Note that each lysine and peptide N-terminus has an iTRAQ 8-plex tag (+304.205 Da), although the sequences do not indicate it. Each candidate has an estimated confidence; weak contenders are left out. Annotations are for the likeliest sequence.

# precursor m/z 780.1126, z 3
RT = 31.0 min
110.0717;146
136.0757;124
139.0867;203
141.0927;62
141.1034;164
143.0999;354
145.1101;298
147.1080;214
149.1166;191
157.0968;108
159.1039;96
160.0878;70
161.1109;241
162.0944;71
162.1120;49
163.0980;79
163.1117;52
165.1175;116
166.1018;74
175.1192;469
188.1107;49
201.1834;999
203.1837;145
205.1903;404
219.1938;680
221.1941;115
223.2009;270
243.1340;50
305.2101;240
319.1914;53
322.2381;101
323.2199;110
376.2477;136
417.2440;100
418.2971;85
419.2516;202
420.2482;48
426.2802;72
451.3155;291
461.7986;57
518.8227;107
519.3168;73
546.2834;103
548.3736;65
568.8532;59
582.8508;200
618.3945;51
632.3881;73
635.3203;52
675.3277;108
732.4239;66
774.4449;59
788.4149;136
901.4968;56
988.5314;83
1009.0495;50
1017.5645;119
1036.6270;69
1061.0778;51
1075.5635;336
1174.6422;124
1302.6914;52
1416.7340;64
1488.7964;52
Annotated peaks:
175.1192  y1
417.2440  y3
546.2834  y4
675.3277  y5
788.4149  y6
901.4968  y7
988.5314  y8
1075.5635  y9
1174.6422  y10
1302.6914  y11
1416.7340  y12
419.2516  b1
426.2802  b2 2+
461.7986  b3 2+
1036.6270  b4
518.8227  b4 2+
582.8508  b5 2+
632.3881  b6 2+
774.4449  p-NH3 3+
305.2101  whole tag
Top candidate: NKANQVSSLLEELER - firm
PTMs: only the fixed ones; Monoisotopic mass: 2337.3113 Da; Precursor error: +2.0 ppm; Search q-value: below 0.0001; Stretches of unproven order: L13-E14

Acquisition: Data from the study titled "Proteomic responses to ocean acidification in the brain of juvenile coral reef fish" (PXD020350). Material from Acanthochromis polyacanthus was analysed. Sample conditions: material: whole brain; time: juvenile, 5 weeks old; extract: protein, tryptic peptides, SCX fractionated; mixed channels: control and elevated CO2 (short-term, long-term, inter-generational) for sensitive and tolerant parental phenotypes. Proteolysis was carried out with trypsin. Spectra were acquired on Q Exactive HF.